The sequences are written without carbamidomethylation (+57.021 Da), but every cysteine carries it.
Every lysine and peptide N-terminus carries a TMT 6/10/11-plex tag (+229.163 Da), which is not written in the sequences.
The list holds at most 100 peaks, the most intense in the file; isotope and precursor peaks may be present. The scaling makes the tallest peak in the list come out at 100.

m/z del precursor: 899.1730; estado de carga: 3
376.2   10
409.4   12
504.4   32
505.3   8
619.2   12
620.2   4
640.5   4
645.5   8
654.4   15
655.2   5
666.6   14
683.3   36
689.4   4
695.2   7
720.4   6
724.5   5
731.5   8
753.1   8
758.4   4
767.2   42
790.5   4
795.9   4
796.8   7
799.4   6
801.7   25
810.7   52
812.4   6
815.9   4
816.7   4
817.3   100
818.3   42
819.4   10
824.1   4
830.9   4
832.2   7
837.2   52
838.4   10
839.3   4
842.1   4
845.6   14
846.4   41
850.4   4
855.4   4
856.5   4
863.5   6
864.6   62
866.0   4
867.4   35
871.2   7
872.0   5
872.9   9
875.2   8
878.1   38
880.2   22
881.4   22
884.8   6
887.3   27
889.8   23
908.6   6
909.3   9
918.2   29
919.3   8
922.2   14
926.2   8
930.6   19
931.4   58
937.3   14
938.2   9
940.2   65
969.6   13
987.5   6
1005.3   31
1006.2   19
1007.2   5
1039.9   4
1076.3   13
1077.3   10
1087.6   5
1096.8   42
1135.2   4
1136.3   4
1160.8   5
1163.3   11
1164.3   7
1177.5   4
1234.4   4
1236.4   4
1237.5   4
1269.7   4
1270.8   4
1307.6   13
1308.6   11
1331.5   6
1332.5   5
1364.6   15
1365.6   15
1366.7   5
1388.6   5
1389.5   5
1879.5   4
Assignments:
376.2: y1
504.4: y3
619.2: y4
720.4: y5
817.3: y6
409.4: y6^2
918.2: y7
1005.3: y8
1076.3: y9
1163.3: y10
1234.4: y11
1331.5: y12
666.6: y12^2
1388.6: y13
937.3: b6
1236.4: b9
1307.6: b10
654.4: b10^2
1364.6: b11
683.3: b11^2
731.5: b12^2
767.2: b13^2
810.7: b14^2
846.4: b15^2
889.8: b16^2
940.2: b17^2
1096.8: b20^2
799.4: y6-H2O
987.5: y8-H2O
801.7: b14-NH3^2 or b14-H2O^2
880.2: y17^2 or b16-H2O^2
931.4: b17-H2O^2 or b17-NH3^2
505.3: y3 isotope
620.2: y4 isotope
818.3: y6 isotope
938.2: b6 isotope
1006.2: y8 isotope
1077.3: y9 isotope
1164.3: y10 isotope
1237.5: b9 isotope
1308.6: b10 isotope
1332.5: y12 isotope
1365.6: b11 isotope
1389.5: y13 isotope
Rank 1: IRPLEVPTTAGPASASTPTDGAK, 99%
PTMs: only the fixed ones; Calculated monoisotopic mass: 2694.4958 Da; Precursor mass error: +0.5 ppm; Bond coverage: 14 of 22; From protein: Proline-rich protein 12 (PRR12, Q9ULL5); Position in protein: 1176-1198; Organism: Homo sapiens; Observed mass: 2694.497 Da; Order not fixed by the main ion series: I1-V6, P7-T9, G21-A22

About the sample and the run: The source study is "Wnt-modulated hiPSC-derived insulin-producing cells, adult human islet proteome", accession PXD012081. The sample comes from Homo sapiens. Experimental condition: run type: fraction series; material: hiPSC-derived pancreatic endocrine cells and adult pancreatic islets (mixed in TMT pool); extract: basic pH reversed-phase peptide fraction. Digest: trypsin. Spectra were acquired by CID fragmentation; the instrument was Orbitrap Fusion. Low-resolution MS/MS; allow 0.5 m/z on fragment masses.